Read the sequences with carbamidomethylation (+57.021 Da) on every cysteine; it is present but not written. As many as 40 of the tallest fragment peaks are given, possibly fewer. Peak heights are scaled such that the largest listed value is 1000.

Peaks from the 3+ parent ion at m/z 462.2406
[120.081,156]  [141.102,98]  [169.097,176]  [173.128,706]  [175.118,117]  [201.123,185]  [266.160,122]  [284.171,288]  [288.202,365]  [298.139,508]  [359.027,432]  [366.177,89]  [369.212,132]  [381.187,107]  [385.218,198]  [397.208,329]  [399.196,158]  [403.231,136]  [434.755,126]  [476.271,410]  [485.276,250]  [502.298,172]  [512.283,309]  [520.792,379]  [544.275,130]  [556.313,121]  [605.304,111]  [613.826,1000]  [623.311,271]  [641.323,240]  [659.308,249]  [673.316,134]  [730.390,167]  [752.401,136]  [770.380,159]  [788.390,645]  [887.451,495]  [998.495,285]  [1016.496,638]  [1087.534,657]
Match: SLPAEVFELDHK (confidence 99%)
PTMs: none
Elemental formula: C63H97N15O20
Mass error: -2.5 ppm
Protein: Fatty acid desaturase domain-containing protein (PPAR00522_LOCUS2161, A0A7S0YAH9)
Residues: 90-101
Precursor neutral mass: 1383.700 Da
Peak annotations:
ion	m/z
F immonium	120.081
int PA-CO	141.102
int PA	169.097
a2+	173.128
b2+	201.123
y2-H2O+	266.160
y2+	284.171
int PAE	298.139
int LDH	366.177
b4+	369.212
y3-H2O+	381.187
int PAEV	397.208
y3+	399.196
y4+	512.283
y9++	544.275
y5-H2O+	623.311
y5+	641.323
int PAEVFE	673.316
y6-H2O+	770.380
y6+	788.390
y7+	887.451
y8-H2O+	998.495
y8+	1016.496
y9+	1087.534

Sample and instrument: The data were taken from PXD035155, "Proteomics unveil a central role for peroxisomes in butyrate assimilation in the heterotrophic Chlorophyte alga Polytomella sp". The sample analysed here came from Polytomella sp. SAG 198.80. Sample details: strain: SAG 198.80; material: cells; medium: HBP medium with butyrate (1 gC/L); time: exponential growth phase. Proteolysis: trypsin. Mass spectrometer used: Q Exactive HF.